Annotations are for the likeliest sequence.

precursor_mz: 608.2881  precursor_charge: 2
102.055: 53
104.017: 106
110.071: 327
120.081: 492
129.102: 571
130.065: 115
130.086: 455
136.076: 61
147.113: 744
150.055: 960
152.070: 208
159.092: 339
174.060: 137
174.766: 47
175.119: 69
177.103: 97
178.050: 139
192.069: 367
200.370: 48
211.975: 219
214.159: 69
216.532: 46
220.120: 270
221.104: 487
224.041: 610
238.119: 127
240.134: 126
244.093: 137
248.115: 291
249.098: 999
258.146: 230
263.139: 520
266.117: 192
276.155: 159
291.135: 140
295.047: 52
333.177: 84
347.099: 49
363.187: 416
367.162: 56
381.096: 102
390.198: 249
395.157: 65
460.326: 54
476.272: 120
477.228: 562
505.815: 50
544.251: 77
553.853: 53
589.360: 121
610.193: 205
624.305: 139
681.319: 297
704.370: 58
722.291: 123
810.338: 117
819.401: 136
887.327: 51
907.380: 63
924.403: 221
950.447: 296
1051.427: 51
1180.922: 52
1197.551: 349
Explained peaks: 147.113 y1, 276.155 y2, 363.187 y3, 476.272 y4, 589.360 y5, 704.370 y6, 819.401 y7, 950.447 y8, 544.251 y9++, 129.102 y1-H2O, 130.086 y1-NH3, 258.146 y2-H2O, 248.115 b2-H2O, 249.098 b2-NH3, 610.193 b5-NH3, 722.291 b6-H2O, 102.055 Imm-E, 110.071 Imm-H
Match: QHMDDLLSEK [almost certain, 99%]
Modified residues: none
Monoisotopic mass: 1214.5601 Da
Matched intensity: 38%
Cleavages seen: 9 of 9
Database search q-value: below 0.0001
Protein match: Regulatory protein RapG (rapG, O32294)
Measured neutral mass: 1214.562 Da
Order not shown by the fragments: none

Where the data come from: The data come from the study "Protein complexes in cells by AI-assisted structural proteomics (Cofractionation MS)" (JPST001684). The specimen is from Bacillus subtilis subsp. subtilis str. 168. Sample details: strain: 168. Digestion enzyme: trypsin. Spectra from Q Exactive.